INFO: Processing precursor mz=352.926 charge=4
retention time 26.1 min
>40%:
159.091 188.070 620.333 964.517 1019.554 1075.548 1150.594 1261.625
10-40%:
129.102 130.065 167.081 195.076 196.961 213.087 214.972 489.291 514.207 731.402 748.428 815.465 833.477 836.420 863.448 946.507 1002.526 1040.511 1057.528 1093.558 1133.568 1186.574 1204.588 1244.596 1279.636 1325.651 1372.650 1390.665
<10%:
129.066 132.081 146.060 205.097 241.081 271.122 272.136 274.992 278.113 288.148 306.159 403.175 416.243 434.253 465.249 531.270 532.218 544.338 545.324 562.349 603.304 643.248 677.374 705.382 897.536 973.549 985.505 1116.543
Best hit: EEMRDKMRKW (99%)
Mods: none
Elemental formula: C59H97N19O17S2
Intensity explained: 52%
Cleavages seen: 8 of 9
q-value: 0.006
From protein: ER membrane protein complex subunit 2 (EMC2, Q15006)
Taxon: Homo sapiens
Neutral mass: 1407.675 Da
Order not shown by the fragments: R8-K9
Marked peaks: 205.097 (y1), 489.291 (y3), 620.333 (y4), 748.428 (y5), 863.448 (y6), 1019.554 (y7), 1150.594 (y8), 1279.636 (y9), 1204.588 (b9), 603.304 (y4-NH3), 731.402 (y5-NH3), 1002.526 (y7-NH3), 1133.568 (y8-NH3), 1261.625 (y9-H2O), 241.081 (b2-H2O), 643.248 (b5-H2O), 1186.574 (b9-H2O), 272.136 (int RD), 288.148 (int MR), 403.175 (int MRD), 416.243 (int KMR), 531.270 (int MRDK), 532.218 (int EMRD), 544.338 (int KMRK), 159.091 (imm(W))

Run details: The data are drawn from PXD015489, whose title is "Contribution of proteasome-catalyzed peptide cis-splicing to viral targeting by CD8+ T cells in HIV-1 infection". Taxon: Homo sapiens. The study asks whether proteasome-catalyzed peptide cis-splicing generates HLA class I-bound HIV-1 epitopes on infected cells. HLA-I peptides were immunoprecipitated from HIV-1-infected and uninfected human cell lines (C8166 T cells and CD4.221 single HLA allele transfectants) and sequenced de novo by LC-MS/MS to find spliced viral peptides. The sample: strain: C8166; material: T cell line cells; treatment: uninfected; extract: HLA class I-bound peptides (W6/32 immunoprecipitation). There was no protease digestion in this experiment. Acquisition instrument: Orbitrap Fusion Lumos.